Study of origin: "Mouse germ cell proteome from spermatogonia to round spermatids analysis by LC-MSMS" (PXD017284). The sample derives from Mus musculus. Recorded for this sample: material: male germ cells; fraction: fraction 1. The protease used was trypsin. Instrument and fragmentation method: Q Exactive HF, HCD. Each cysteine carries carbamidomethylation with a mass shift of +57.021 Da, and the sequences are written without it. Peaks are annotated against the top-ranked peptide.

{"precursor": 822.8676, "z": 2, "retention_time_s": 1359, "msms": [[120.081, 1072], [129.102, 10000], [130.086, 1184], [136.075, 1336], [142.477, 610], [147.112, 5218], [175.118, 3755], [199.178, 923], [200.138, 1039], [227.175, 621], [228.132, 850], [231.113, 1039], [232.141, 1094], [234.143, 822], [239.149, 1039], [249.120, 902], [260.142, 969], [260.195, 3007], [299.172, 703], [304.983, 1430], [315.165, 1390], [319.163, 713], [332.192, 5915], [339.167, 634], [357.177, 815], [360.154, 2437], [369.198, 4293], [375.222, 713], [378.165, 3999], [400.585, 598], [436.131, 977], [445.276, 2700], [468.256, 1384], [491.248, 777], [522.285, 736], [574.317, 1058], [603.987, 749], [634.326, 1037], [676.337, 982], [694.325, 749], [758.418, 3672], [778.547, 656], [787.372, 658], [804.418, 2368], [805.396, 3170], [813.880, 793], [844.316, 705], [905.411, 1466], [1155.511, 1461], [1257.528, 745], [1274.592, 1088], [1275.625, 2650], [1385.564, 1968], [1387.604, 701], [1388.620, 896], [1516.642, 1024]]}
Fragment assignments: [(147.112, "y1 +K"), (260.195, "y2 +L"), (375.222, "y3 +D"), (905.411, "y7"), (1155.511, "y9 +SY"), (1516.642, "y12 +MET"), (260.142, "b2 +KM"), (1385.564, "b11"), (129.102, "y1-H2O"), (130.086, "y1-NH3"), (357.177, "internal QDL"), (136.075, "Y immonium")]
Sequence: KMETSYNQCQDLK
Match confidence: 99%
Modified residues: only the fixed ones; Precursor mass error: -4.7 ppm; Intensity explained: 31%; Taxon: Mus musculus; Measured neutral mass: 1643.721 Da; Stretches of unproven order: E3-T4, S5-Y6, N7-Q10